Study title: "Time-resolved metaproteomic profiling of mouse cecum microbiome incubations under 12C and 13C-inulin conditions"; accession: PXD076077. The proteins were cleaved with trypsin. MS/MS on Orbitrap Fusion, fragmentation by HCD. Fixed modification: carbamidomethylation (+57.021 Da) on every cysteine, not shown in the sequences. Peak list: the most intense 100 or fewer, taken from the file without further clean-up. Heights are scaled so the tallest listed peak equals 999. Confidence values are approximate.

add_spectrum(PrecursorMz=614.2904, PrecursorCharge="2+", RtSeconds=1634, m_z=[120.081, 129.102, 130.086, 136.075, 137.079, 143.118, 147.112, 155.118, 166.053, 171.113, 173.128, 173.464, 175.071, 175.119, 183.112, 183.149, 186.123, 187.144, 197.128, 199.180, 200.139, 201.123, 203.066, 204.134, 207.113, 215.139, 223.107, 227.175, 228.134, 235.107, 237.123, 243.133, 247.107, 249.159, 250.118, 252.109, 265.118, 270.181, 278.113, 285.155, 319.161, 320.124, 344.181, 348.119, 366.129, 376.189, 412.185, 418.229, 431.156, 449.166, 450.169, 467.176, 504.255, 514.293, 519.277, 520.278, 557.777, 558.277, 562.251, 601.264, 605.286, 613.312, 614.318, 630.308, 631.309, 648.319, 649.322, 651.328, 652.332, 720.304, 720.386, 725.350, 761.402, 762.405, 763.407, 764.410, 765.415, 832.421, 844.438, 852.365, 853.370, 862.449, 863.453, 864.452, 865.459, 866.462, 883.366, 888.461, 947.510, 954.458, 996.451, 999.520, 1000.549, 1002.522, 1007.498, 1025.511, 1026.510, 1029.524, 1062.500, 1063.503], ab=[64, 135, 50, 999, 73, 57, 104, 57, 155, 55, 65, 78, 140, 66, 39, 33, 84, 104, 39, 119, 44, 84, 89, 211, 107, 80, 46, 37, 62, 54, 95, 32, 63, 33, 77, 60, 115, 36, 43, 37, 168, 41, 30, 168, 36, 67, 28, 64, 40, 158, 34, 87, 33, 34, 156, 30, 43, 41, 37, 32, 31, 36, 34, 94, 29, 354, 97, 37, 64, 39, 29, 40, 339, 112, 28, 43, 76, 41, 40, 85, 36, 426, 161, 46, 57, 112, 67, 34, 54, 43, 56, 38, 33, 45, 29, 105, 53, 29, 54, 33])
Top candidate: DSYTIETVDGK
Confidence in the match: 99%
Modifications: none
Chemical formula: C52H82N12O22
Monoisotopic mass: 1226.5667 Da
Cleavages seen: 9 of 10
Stretches of unproven order: D1-S2
Annotated peaks: y1-H2O (129.102); y1-NH3 (130.086); imm Y (136.075); imm Y isotope (137.079); y1 (147.112); internal TV-CO (173.128); a2 (175.071); internal TV-H2O (183.112); y2-H2O (186.123); internal TI-CO (187.144); internal TI-H2O (197.128); internal TV (201.123); b2 (203.066); y2 (204.134); internal TI (215.139); internal YT-CO (237.123); internal IE (243.133); internal YT-H2O (247.107); internal YT (265.118); y3 (319.161); internal TIE (344.181); b3-H2O (348.119); b3 (366.129); y4 (418.229); b4-H2O (449.166); b4-H2O isotope (450.169); b4 (467.176); y9-H2O 2+ (504.255); y5 (519.277); y5 isotope (520.278); b5-H2O (562.251); prec-H2O 2+ (605.286); y6-H2O (630.308); y6-H2O isotope (631.309); y6 (648.319); y6 isotope (649.322); y7 (761.402); y7 isotope (762.405); y7 2nd isotope (763.407); y8-H2O (844.438); y8 (862.449); y8 isotope (863.453); y8 2nd isotope (864.452); y9-H2O (1007.498); y9 (1025.511); y9 isotope (1026.510)